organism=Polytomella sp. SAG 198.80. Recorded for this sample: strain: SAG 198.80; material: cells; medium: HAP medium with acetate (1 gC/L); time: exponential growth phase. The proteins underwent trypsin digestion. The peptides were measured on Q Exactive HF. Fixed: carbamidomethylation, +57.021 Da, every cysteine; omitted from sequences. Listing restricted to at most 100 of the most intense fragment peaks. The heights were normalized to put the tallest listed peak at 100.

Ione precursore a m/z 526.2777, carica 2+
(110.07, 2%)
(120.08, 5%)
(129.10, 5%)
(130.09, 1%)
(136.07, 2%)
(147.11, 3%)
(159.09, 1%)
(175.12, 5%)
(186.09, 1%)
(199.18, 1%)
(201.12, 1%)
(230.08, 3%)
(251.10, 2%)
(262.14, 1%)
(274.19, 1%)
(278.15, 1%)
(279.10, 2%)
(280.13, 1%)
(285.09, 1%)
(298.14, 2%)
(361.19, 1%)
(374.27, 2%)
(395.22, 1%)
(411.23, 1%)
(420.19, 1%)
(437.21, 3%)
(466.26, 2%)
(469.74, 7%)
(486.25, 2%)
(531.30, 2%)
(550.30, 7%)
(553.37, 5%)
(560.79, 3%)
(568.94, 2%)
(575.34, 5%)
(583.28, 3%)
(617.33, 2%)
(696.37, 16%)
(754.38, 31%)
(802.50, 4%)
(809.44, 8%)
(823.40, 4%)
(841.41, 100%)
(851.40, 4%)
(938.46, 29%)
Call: IPSGFLFDR
Est. probability: 99%
Calculated monoisotopic mass: 1050.5498 Da | Backbone bonds with an ion: 6 of 8 | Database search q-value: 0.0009 | From protein: 3-oxo-5-alpha-steroid 4-dehydrogenase C-terminal domain-containing protein (PPAR00522_LOCUS6895, A0A7S0YDG4) | Order not shown by the fragments: G4-F5, F7-D8
Peak identities: y7+ at 841.41, y6+ at 754.38, y8+ at 938.46, y4+ at 550.30, y8++ at 469.74, imm(F) at 120.08, y1+ at 175.12, y7-H2O+ at 823.40, y3+ at 437.21, y3-NH3+ at 420.19